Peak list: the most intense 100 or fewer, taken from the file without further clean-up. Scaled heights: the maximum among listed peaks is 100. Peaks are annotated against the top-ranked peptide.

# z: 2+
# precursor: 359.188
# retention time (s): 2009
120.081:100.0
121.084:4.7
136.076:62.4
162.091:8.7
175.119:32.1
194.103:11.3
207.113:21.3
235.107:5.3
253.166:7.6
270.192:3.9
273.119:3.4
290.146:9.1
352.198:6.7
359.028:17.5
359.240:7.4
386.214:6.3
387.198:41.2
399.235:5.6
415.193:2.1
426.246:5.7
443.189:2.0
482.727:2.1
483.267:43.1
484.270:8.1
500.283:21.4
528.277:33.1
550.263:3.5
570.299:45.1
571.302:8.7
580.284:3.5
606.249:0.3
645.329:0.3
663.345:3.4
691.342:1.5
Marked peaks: 175.119 is y1; 426.246 is y4; 483.267 is y5; 570.299 is y6; 235.107 is b2; 352.198 is y3-NH3; 207.113 is a2; 120.081 is immonium F; 121.084 is immonium F isotope; 484.270 is y5 isotope; 571.302 is y6 isotope
Putative IDs:
1) FSGGPPR, 98%
Modifications: none
Monoisotopic mass: 716.3606 Da
Matched intensity: 52%
Bond coverage: 4 of 6
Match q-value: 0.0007
Source protein: DNA topoisomerase 3-alpha (TOP3A, Q13472)
Protein positions: 752-758
Protein's organism: Homo sapiens
Neutral mass: 716.361 Da
Stretches of unproven order: G4-P6

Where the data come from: Sample: Homo sapiens. Recorded for this sample: strain: MDA-MB-231; material: cell lysate; extract: RNA pull-down with biotinylated antisense probe, on-bead tryptic digest. The proteins underwent trypsin digestion. Peptides were fragmented with HCD and the spectra were recorded on Orbitrap Exploris 480.